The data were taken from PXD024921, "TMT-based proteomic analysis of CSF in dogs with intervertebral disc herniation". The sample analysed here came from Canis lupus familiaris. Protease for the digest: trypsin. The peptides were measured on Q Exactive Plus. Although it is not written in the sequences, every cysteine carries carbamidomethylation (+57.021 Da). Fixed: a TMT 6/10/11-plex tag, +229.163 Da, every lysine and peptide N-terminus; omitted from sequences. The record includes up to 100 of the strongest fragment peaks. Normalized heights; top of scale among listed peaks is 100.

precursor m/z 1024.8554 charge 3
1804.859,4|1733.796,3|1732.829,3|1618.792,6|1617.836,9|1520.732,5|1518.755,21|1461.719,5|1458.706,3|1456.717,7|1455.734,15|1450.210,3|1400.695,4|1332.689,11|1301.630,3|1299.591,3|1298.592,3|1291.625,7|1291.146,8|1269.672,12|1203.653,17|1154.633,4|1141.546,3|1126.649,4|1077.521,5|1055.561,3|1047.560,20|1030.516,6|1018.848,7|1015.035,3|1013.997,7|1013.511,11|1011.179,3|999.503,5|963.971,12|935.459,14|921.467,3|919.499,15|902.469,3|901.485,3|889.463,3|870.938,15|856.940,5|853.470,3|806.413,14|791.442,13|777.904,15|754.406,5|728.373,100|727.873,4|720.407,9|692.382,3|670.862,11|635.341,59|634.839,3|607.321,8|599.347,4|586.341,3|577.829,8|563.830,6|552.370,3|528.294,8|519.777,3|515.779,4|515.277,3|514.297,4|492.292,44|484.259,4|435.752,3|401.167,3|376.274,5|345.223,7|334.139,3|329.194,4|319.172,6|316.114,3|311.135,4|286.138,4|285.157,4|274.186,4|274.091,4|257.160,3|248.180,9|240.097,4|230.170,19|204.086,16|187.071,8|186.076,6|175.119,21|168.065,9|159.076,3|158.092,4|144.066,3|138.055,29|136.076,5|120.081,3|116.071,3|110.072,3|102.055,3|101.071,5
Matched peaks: 101.071 (imm(Q)) | 102.055 (imm(E)) | 120.081 (imm(F)) | 158.092 (y1-NH3) | 159.076 (int DA-CO) | 175.119 (y1) | 187.071 (int DA) | 230.170 (intact tag) | 257.160 (y2-NH3) | 274.186 (y2) | 285.157 (int GVQ) | 286.138 (int AVD) | 316.114 (int GEE) | 334.139 (int DFA) | 345.223 (y3) | 401.167 (int VDAD) | 435.752 (b7^2+) | 484.259 (b9-NH3^2+) | 492.292 (y4) | 515.277 (y9-H2O^2+) | 515.779 (y9-NH3^2+) | 519.777 (b10-NH3^2+) | 528.294 (b10^2+) | 577.829 (b11^2+) | 607.321 (y5) | 635.341 (b12^2+) | 670.862 (b13^2+) | 720.407 (y6) | 728.373 (b14^2+) | 754.406 (b6-NH3) | 777.904 (b15^2+) | 791.442 (y7) | 806.413 (b16^2+) | 853.470 (b7-NH3) | 870.938 (b17^2+) | 901.485 (y8-H2O) | 902.469 (y8-NH3) | 919.499 (y8) | 935.459 (b18^2+) | 963.971 (b19^2+) | 1013.511 (b20^2+) | 1018.848 (p-H2O^3+) | 1030.516 (y9-NH3) | 1047.560 (y9) | 1055.561 (b10) | 1077.521 (b21^2+) | 1126.649 (a11) | 1141.546 (b22^2+) | 1154.633 (b11) | 1203.653 (y11) | 1269.672 (b12) | 1291.146 (b25^2+) | 1332.689 (y12) | 1455.734 (b14) | 1461.719 (y13) | 1518.755 (y14) | 1617.836 (y15) | 1732.829 (y16)
Putative peptide: GSRP[Oxidation]GAVGGAVDADVGEEGVQQALDFAVR
P(correct): 0.65
Also possible: -